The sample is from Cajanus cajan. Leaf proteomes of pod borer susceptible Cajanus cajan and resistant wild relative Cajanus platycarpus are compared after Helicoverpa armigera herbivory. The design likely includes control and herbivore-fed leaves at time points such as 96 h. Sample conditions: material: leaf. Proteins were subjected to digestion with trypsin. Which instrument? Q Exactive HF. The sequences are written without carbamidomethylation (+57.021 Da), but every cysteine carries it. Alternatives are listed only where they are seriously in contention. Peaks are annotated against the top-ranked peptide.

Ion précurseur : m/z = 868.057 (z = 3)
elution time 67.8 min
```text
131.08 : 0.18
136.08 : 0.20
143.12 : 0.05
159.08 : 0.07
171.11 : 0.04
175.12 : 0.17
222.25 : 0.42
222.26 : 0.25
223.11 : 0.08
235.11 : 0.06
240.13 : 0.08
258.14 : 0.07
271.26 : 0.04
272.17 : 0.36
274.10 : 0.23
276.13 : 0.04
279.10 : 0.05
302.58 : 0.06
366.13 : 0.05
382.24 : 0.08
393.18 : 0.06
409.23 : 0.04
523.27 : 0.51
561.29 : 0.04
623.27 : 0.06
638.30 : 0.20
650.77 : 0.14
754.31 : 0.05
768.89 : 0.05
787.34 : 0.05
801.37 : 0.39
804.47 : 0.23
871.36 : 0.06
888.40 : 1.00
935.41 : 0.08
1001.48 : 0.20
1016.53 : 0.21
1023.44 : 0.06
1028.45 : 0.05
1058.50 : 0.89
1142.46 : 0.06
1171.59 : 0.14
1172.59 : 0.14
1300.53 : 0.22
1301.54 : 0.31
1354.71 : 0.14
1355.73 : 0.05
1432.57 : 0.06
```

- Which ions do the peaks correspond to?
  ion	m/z
a2	131.08
Y immonium	136.08
internal-LG-CO	143.12
b2	159.08
internal-LG	171.11
y1	175.12
internal-EK-H2O	240.13
internal-EK	258.14
y2	272.17
b3	274.10
internal-FQ	276.13
internal-YD	279.10
internal-SYD	366.13
y3	409.23
y4	523.27
y5	638.30
b11 2+	650.77
y6	801.37
y7-NH3	871.36
y7	888.40
b8	935.41
y8	1001.48
y9	1058.50
y10	1171.59
y10 isotope	1172.59
b11	1300.53
b11 isotope	1301.54

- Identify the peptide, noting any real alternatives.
  SADFQEKESYDMLGISYDNHPR
Reliability: secure